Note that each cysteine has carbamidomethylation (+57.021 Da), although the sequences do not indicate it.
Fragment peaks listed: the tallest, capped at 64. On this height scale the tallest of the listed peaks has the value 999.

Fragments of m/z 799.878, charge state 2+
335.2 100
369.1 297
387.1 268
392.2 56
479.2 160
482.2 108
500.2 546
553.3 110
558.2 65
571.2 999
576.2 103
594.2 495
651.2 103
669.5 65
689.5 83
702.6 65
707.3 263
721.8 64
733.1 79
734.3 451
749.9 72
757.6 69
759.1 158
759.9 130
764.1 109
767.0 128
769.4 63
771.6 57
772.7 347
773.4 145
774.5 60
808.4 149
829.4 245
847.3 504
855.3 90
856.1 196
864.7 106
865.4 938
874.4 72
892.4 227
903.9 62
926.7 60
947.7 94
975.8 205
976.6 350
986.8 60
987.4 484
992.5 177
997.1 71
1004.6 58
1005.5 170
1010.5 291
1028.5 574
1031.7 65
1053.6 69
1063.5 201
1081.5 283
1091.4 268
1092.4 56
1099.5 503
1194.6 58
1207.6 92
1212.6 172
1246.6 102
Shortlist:
  [+27.9949]-QTEIAYGTLDSGSTK (confidence 0.90)
Mods: formylation on the N-terminus; Calculated monoisotopic mass: 1597.7471 Da; Explained intensity: 65%; Order taken from the database: T2-E3, S13-K15
Ions assigned: y3 (335.2), b3-H2O (369.1), b3 (387.1), y4 (392.2), y5 (479.2), b4-H2O (482.2), b4 (500.2), b5-H2O (553.3), b5 (571.2), y6-H2O (576.2), y6 (594.2), y7 (707.3), y14²⁺ (721.8), b6 (734.3), b7-H2O (773.4), b7-H2O 13C (774.5), y8 (808.4), y9 (865.4), b8-H2O (874.4), b8 (892.4), b9-H2O (987.4), b9 (1005.5), y10-H2O (1010.5), y10 (1028.5), y11-H2O (1081.5), y11 (1099.5), y12-H2O (1194.6), b11 (1207.6), y12 (1212.6), b12-H2O (1246.6)

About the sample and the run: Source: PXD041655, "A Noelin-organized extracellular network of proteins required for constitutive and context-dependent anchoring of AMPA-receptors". The study covers Mus musculus and Rattus norvegicus. Sample conditions: method: Orbitrap Elite, nanoLC-MS/MS, CID top-10, positive; genotype: Noelin-1/2/3 triple knockout; treatment: affinity purification with anti-GluA1-4 antibody mix. Cleaved with trypsin. Ions fragmented via CID. Expect fragment mass errors of up to 0.5 m/z.